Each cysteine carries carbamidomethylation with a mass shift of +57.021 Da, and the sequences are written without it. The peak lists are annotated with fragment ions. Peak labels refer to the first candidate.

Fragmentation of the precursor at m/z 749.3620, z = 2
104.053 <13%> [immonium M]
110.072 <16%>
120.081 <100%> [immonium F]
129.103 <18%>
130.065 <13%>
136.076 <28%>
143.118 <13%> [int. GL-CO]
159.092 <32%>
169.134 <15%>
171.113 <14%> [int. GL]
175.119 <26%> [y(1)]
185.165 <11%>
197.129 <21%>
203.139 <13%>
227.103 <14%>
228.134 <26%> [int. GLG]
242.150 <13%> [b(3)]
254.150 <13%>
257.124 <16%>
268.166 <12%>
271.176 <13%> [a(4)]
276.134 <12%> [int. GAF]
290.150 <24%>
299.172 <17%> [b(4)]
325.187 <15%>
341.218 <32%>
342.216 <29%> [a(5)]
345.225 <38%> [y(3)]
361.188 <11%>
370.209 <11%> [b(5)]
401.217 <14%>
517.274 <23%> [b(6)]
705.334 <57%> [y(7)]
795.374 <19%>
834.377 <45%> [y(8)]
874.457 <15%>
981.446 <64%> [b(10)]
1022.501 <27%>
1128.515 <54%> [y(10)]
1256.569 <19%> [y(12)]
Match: AGLGAFFEGMGDLGR
Posterior probability: 99%
Could also be: -
Modifications: none | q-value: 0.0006 | Stretches of unproven order: A1-L3, G9-M10, G11-D12, L13-G14

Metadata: Proteins were subjected to digestion with trypsin. MS instrument: Q Exactive | fragmentation: HCD.